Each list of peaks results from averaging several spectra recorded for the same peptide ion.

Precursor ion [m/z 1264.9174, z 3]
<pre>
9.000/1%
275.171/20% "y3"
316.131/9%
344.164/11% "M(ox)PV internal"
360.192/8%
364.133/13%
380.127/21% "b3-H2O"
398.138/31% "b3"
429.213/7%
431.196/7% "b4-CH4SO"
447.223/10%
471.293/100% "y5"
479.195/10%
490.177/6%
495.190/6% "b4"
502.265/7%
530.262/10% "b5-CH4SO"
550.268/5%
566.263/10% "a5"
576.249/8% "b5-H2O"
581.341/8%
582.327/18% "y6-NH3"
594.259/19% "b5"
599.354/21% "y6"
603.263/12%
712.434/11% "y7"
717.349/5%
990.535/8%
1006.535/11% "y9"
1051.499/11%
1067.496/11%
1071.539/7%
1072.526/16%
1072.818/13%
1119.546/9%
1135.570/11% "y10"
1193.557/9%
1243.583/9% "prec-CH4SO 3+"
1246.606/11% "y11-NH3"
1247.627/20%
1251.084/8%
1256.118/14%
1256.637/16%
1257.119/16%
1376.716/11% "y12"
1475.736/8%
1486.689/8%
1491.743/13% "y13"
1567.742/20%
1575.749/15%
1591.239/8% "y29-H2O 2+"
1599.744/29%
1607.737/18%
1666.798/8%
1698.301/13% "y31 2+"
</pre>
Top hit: YSM(ox)PVPMMNIIN(deam)GGEHADNNVDIQEFM(ox)IQPVGAK
Chance of being right: 0.40
Other possibilities: YSM(ox)PVPMMNIINGGEHADN(deam)NVDIQEFM(ox)IQPVGAK [0.20]; YSM(ox)PVPMMNIINGGEHADNN(deam)VDIQEFM(ox)IQPVGAK [0.15]; YSM(ox)PVPMMN(deam)IINGGEHADNNVDIQEFM(ox)IQPVGAK [0.10]
The doubt is over which residue is modified.
Protein: Enolase (eno, P0A6P9) | Protein positions: 144-177 | Taxon: Escherichia coli

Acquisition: Biological source: Escherichia coli. Fragmentation technique: HCD.